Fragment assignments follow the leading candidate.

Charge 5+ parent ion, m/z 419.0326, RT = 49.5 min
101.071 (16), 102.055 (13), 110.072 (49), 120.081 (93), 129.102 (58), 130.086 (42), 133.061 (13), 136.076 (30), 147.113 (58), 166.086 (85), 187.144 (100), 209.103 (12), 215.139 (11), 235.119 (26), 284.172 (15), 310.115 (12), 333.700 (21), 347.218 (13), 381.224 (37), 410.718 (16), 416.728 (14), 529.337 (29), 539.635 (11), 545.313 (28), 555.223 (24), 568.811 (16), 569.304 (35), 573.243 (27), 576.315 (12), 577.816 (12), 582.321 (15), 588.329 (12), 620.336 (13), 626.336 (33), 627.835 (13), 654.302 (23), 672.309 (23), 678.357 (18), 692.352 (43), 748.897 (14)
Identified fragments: 147.113 y1, 284.172 y2, 381.224 y3, 545.313 y13³⁺, 626.336 y15³⁺, 215.139 b2, 129.102 y1-H2O, 130.086 y1-NH3, 187.144 a2, 101.071 immonium Q, 102.055 immonium E, 110.072 immonium H
Call: TLDQIRTIERNQEIPHK
Confidence: good
Backbone bonds with an ion: 5 of 16 | Source protein: Serine/threonine-protein phosphatase 6 catalytic subunit (Ppp6c, Q9CQR6) | Species: Mus musculus | Observed mass: 2090.127 Da

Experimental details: organism=Mus musculus. Experimental condition: strain: C57BL/10J; extract: SDS lysate, MED FASP LysC and trypsin digest. Proteolysis: trypsin. Fragment spectra were generated by HCD and measured on Q Exactive HF.